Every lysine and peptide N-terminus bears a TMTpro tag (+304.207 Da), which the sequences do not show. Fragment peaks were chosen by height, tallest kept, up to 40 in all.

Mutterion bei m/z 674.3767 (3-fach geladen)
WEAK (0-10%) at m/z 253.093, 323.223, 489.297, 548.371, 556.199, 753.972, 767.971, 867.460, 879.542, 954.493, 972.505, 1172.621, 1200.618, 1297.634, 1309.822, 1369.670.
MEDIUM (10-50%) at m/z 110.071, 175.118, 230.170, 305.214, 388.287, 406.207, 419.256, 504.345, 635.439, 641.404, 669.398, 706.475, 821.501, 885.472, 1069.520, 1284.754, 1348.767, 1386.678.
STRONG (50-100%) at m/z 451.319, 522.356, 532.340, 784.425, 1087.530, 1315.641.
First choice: NIHDTSDLDAIAK
P(correct): 0.99
Elemental formula: C75[13C]14H147N19[15N]4O29
Monoisotopic mass: 2020.1086 Da
Bonds covered: 12 of 12
Protein's organism: Mus musculus
Observed mass: 2020.108 Da
Assigned peaks: 110.071: imm H, 253.093: internal HD, 305.214: whole tag, 419.256: b1, 451.319: y1, 504.345: a2, 522.356: y2, 532.340: b2, 635.439: y3, 641.404: a3, 669.398: b3, 706.475: y4, 784.425: b4, 821.501: y5, 867.460: b5-H2O, 885.472: b5, 954.493: b6-H2O, 972.505: b6, 1069.520: b7-H2O, 1087.530: b7, 1172.621: a8, 1200.618: b8, 1297.634: b9-H2O, 1315.641: b9, 1386.678: b10

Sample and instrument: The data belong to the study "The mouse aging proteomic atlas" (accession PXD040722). In terms of species, the sample is from Mus musculus. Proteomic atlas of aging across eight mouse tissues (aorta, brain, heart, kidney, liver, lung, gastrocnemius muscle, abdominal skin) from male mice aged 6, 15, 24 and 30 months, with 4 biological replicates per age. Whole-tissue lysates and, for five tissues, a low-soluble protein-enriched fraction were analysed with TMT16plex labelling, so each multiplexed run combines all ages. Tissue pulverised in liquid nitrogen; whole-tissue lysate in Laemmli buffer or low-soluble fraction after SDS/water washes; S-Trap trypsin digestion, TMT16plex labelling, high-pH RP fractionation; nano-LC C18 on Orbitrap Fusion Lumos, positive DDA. Sample details: strain: C57BL/6J; genotype: wild type; mixed in run: ages 6, 15, 24 and 30 months. The sample was digested using trypsin. Which instrument? Orbitrap Fusion Lumos.